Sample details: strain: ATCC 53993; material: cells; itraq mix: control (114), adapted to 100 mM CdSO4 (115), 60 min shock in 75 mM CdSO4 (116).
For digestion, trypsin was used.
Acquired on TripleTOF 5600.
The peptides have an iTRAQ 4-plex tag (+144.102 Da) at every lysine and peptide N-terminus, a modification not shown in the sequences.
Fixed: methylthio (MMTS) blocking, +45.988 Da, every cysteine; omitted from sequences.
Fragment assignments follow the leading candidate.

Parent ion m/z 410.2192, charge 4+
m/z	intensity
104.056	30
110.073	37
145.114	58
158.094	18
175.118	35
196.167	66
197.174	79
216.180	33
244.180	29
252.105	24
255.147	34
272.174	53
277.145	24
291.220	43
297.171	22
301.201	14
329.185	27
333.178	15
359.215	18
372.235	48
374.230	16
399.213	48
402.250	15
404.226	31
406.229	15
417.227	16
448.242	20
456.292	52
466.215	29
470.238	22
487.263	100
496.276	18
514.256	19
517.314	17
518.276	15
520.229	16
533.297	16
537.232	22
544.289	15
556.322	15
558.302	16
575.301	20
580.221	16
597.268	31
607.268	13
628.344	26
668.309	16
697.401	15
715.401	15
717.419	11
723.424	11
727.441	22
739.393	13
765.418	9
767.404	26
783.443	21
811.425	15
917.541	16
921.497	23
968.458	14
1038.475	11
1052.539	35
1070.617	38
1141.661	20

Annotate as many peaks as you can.
487.263	b3
272.174	y2
456.292	y4
372.235	b2
110.073	Imm-H
175.118	y1
1052.539	y9
255.147	y2-NH3
216.180	a1
466.215	internal HRGD
244.180	b1
628.344	y6
767.404	y7-NH3
921.497	y8
470.238	b3-NH3
158.094	y1-NH3

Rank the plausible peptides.
VQDVMHRGDAIPR
Reliability: secure

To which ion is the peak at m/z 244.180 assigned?
The m/z 244.180 peak is b1, meaning the first residue (V), charge 1+.

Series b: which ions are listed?
b1, b2 and b3.

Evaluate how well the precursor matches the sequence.
Theoretical m/z 410.2220; mass error -6.9 ppm.